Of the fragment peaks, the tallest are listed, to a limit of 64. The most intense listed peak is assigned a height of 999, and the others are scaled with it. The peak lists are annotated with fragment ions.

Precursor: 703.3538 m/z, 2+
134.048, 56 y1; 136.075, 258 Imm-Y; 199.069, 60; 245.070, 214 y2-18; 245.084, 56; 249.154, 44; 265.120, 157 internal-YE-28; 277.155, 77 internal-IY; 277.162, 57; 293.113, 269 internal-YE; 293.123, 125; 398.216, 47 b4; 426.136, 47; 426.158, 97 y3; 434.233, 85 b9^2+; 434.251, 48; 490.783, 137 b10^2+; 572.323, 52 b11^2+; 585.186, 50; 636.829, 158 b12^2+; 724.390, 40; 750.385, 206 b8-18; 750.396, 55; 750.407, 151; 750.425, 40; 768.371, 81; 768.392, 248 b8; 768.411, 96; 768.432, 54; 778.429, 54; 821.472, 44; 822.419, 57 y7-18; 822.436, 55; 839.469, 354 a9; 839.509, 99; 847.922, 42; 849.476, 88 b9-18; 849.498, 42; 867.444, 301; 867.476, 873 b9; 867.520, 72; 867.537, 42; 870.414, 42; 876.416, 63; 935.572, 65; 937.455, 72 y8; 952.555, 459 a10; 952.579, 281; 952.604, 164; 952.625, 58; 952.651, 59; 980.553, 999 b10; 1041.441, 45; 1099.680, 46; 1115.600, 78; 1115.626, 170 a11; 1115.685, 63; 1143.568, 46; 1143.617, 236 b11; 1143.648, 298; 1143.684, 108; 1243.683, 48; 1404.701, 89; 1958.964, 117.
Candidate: RPGSAPTTVIYED
Confidence in the match: 99%
Other possibilities: none in contention
Modified residues: none
Calculated mass: 1404.6885 Da
Error: +3.2 ppm
Explained intensity: 61%
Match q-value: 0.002
Source protein: Immunoglobulin lambda variable 6-57 (IGLV6-57, P01721)

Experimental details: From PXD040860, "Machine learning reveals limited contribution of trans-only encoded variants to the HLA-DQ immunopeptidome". This sample is of Homo sapiens origin. Sample conditions: run type: fraction series; strain: IHW09093; material: HLA-homozygous B lymphoblastoid cells; medium: RPMI with 15% fetal bovine serum and sodium pyruvate; extract: HLA-DQ-bound peptides (SPVL3 antibody affinity eluate); fraction: RP-HPLC fraction 18. Enzyme: none (no digestion step). Note that the instrument was TripleTOF 5600.